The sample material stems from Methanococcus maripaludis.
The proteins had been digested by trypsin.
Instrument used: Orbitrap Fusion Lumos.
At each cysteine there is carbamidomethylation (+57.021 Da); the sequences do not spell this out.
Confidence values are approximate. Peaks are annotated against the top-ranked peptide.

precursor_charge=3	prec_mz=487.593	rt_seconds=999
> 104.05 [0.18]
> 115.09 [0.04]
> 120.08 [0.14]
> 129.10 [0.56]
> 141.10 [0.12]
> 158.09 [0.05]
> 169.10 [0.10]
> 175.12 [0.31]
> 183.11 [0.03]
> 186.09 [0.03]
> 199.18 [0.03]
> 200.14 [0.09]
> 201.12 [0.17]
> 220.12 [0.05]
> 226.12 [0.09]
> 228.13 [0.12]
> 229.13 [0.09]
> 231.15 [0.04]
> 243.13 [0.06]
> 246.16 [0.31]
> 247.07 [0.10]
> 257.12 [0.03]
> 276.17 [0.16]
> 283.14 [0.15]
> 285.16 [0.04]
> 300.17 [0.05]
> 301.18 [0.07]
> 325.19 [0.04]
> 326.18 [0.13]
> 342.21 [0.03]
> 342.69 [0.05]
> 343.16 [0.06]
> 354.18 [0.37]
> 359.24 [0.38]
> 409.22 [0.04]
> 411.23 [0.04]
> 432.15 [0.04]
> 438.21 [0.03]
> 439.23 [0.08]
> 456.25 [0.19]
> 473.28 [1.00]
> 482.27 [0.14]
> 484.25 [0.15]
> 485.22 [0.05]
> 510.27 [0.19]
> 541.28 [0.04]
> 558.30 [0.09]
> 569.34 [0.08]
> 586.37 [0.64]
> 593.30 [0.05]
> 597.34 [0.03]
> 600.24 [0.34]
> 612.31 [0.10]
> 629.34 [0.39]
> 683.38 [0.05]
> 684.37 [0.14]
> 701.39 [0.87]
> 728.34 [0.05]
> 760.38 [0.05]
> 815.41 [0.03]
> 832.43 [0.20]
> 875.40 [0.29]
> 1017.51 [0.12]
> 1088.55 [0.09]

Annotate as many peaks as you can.
m/z 175.12: y1
m/z 246.16: y2
m/z 359.24: y3
m/z 473.28: y4
m/z 586.37: y5
m/z 701.39: y6
m/z 832.43: y7
m/z 1017.51: y10
m/z 1088.55: y11
m/z 593.30: y12++
m/z 276.17: b2
m/z 558.30: b6
m/z 629.34: b7
m/z 760.38: b8
m/z 875.40: b9
m/z 438.21: b9++
m/z 158.09: y1-NH3
m/z 229.13: y2-NH3
m/z 342.21: y3-NH3
m/z 456.25: y4-NH3
m/z 569.34: y5-NH3
m/z 683.38: y6-H2O
m/z 684.37: y6-NH3
m/z 815.41: y7-NH3
m/z 484.25: b5-NH3
m/z 541.28: b6-NH3
m/z 612.31: b7-NH3
m/z 141.10: int PA-CO
m/z 169.10: int PA
m/z 186.09: int AGG
m/z 200.14: int LN-CO
m/z 226.12: int PAG
m/z 228.13: int LN
m/z 247.07: int MD
m/z 257.12: int AGGA
m/z 283.14: int PAGG
m/z 343.16: int DLN
m/z 354.18: int PAGGA
m/z 485.22: int PAGGAM
m/z 104.05: immonium M
m/z 120.08: immonium F

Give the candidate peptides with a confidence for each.
  FKPAGGAMDLNLAR | probable
  KFPAGGAMDLNLAR | unlikely